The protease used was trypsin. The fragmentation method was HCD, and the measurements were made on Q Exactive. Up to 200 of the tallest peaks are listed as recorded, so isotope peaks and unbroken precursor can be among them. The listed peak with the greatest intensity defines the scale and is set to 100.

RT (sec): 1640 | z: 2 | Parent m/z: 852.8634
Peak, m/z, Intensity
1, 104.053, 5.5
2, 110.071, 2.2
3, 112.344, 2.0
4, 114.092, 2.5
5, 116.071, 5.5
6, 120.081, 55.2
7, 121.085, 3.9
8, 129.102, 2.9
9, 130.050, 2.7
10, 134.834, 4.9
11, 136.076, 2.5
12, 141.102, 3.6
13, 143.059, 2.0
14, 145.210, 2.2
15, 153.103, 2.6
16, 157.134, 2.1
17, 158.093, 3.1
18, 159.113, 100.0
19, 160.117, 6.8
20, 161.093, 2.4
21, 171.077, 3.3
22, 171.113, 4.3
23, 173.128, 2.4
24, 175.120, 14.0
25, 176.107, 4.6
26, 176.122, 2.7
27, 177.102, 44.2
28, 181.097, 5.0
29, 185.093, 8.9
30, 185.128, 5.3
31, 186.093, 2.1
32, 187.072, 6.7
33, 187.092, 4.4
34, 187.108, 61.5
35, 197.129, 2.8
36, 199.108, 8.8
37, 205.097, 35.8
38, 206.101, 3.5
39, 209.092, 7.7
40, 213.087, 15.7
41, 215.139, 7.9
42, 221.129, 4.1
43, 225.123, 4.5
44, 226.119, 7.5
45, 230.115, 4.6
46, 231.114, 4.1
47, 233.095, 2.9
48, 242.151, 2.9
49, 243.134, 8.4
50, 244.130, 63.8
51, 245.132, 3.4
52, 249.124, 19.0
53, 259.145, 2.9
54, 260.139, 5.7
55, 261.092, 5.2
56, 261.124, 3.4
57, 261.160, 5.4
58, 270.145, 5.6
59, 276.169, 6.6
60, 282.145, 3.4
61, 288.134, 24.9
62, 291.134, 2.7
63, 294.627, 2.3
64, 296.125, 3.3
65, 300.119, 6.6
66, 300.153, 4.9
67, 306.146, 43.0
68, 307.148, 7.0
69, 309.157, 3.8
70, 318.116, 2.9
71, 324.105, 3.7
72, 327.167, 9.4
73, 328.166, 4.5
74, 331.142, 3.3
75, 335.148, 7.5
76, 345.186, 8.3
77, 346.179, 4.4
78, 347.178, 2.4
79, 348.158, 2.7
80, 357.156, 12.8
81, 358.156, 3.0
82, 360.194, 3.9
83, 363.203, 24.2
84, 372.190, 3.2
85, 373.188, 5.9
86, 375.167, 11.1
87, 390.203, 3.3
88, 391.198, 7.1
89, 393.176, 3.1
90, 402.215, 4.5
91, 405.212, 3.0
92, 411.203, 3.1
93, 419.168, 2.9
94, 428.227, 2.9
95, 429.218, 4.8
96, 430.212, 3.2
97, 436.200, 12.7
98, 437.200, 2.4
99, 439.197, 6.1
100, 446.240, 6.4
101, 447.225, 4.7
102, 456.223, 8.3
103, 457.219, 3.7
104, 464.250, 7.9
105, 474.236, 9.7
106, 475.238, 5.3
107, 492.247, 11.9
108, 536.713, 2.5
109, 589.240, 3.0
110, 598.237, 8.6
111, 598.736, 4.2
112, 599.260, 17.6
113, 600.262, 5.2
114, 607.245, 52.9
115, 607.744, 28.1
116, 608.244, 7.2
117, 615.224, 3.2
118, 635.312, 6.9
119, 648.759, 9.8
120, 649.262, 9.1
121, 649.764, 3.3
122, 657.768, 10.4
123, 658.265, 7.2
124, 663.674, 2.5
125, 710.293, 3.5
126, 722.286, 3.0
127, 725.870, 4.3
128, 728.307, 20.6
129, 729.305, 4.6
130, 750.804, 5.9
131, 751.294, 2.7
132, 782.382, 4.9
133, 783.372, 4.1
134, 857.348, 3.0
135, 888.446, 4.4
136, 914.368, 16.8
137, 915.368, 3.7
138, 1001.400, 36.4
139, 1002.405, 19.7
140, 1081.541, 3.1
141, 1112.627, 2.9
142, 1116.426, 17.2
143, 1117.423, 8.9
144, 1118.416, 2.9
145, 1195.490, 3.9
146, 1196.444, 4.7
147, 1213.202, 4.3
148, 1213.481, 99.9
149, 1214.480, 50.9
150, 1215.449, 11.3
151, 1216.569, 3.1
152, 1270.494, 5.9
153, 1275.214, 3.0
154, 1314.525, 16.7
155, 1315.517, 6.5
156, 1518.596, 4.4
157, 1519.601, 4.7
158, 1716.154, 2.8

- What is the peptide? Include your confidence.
  SVGFTPDSGEEYTC(cam)R (prob. 99%)

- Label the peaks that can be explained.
  a2	159.113
y10	1213.481
b3	244.130
b2	187.108
immonium F	120.081
y10²⁺	607.245
y10 13C	1214.480
internal GF-CO	177.102
internal GFT	306.146
y8	1001.400
internal GF	205.097
y10²⁺ 13C	607.744
internal GFT-H2O	288.134
a4	363.203
y5	728.307
y8 13C	1002.405
internal FT	249.124
y4	599.260
y9	1116.426
y7	914.368
y11	1314.525
internal PD	213.087
y1	175.120
y3	436.200
b5	492.247
y11²⁺	657.768
y11-H2O²⁺	648.759
b5-H2O	474.236
y11-H2O²⁺ 13C	649.262
y9 13C	1117.423
internal PD-CO	185.093
internal TP	199.108
y10-H2O²⁺	598.237
a5	464.250
b3-H2O	226.119
y2	335.148
y11²⁺ 13C	658.265
y10²⁺ 13C2	608.244
b4	391.198
internal GFT 13C	307.148
a2 13C	160.117
internal GE	187.072
internal PDS	300.119
y11 13C	1315.517
y13-H2O²⁺	750.804
b4-H2O	373.188
b5-H2O 13C	475.238
y4 13C	600.262
internal TP-H2O	181.097
y10-NH3	1196.444
y5 13C	729.305
internal FTP-H2O	328.166
internal FTP	346.179
internal TP-CO	171.113
y10-H2O²⁺ 13C	598.736
internal FT-CO	221.129
internal FT-H2O	231.114
immonium F 13C	121.085
y7 13C	915.368
y5-H2O	710.293
internal GF 13C	206.101
b3 13C	245.132
y11-H2O²⁺ 13C2	649.764
internal PDSGEE	615.224
y1-NH3	158.093
y6	857.348
internal VGFT	405.212
y3-NH3	419.168
y13-NH3²⁺	751.294
y1 13C	176.122
immonium Y	136.076
y3 13C	437.200